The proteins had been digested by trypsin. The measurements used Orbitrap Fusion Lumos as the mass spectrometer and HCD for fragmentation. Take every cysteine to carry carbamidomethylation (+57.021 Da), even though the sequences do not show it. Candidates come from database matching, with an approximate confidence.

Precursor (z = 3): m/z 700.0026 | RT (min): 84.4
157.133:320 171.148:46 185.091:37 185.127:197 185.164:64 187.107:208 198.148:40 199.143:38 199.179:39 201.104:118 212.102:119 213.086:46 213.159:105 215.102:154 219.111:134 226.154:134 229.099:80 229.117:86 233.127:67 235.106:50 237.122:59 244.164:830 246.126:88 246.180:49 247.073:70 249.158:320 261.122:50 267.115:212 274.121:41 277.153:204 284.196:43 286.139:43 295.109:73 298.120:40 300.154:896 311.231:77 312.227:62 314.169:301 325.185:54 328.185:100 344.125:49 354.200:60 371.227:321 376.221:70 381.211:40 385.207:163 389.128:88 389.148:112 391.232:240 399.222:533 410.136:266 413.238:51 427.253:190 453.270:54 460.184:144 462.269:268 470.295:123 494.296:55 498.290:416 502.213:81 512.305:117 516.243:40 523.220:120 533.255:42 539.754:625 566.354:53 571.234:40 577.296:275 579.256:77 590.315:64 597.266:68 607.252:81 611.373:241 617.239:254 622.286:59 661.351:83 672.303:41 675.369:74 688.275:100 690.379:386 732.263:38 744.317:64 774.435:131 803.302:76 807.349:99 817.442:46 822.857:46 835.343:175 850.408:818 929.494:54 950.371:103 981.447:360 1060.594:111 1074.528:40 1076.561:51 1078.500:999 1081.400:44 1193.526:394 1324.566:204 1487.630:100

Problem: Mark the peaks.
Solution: a2 157.133, int(VV-CO) 171.148, int(DP-CO) 185.091, b2 185.127, int(VL-CO) 185.164, int(DV-CO) 187.107, int(VV) 199.143, int(PM-CO) 201.104, int(DP) 213.086, int(VL) 213.159, int(DV) 215.102, int(AF) 219.111, y2-H2O 226.154, int(PM) 229.099, int(LD) 229.117, y2 244.164, int(CL-CO) 246.126, int(MD) 247.073, int(LY-CO) 249.158, int(YM-CO) 267.115, int(CL) 274.121, int(LY) 277.153, int(YM) 295.109, b3 300.154, int(VVL) 312.227, int(DVV) 314.169, int(LDV) 328.185, int(MDP) 344.125, a4 371.227, int(VLY) 376.221, b4-H2O 381.211, int(PMC) 389.128, int(CLD) 389.148, y3 391.232, b4 399.222, int(YMD) 410.136, int(LDVV) 427.253, int(CLDA) 460.184, y4 462.269, a5 470.295, b5 498.290, int(PMCL) 502.213, int(LYMD) 523.220, y9^2 539.754, y5 577.296, y10^2 597.266, b6 611.373, int(PMCLD) 617.239, int(PMCLDA) 688.275, y6 690.379, y12^2 744.317, b7 774.435, y7 850.408, y8 981.447, y9 1078.500, y10 1193.526, y11 1324.566, y12 1487.630

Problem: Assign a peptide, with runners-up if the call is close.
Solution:
- ALDVVLYMDPMCLDAFPK - firm